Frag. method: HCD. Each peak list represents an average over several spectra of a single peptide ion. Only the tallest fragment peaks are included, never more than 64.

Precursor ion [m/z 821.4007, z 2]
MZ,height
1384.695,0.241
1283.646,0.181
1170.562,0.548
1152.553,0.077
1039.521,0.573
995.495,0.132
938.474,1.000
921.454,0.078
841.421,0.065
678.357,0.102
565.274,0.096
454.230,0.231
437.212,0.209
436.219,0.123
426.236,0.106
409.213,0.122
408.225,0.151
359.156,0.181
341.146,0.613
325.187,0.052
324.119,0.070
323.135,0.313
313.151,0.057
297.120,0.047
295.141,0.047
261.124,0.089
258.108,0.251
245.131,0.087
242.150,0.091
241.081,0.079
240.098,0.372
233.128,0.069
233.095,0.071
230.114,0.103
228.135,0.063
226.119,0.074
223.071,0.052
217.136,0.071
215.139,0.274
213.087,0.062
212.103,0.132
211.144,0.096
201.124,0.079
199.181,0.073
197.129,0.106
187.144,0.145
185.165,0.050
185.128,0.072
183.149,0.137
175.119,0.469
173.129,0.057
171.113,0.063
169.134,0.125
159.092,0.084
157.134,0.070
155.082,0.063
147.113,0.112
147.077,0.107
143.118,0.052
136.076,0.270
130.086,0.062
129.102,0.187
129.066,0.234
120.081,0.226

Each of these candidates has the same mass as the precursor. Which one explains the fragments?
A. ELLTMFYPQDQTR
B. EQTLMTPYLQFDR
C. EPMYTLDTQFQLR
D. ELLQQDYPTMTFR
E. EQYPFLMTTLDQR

Candidate B. How many b and y ions does each candidate match? 3 for A, 12 for B, 2 for C, 1 for D and 3 for E.

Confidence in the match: 99%
Fragment assignments: 120.08 -> F immonium, 136.08 -> Y immonium, 175.12 -> y1, 187.14 -> int TL-CO, 197.13 -> int TL-H2O, 215.14 -> int TL, 217.14 -> int LM-CO, 230.11 -> a2, 233.10 -> int MT, 233.13 -> int PY-CO, 240.10 -> b2-H2O, 241.08 -> b2-NH3, 242.15 -> int LQ, 245.13 -> int LM, 258.11 -> b2, 261.12 -> int PY, 341.15 -> b3-H2O, 359.16 -> b3, 437.21 -> y3, 454.23 -> b4-H2O, 565.27 -> y4, 678.36 -> y5, 841.42 -> y6, 921.45 -> y7-NH3, 938.47 -> y7, 1039.52 -> y8, 1152.55 -> y9-H2O, 1170.56 -> y9, 1283.65 -> y10, 1384.70 -> y11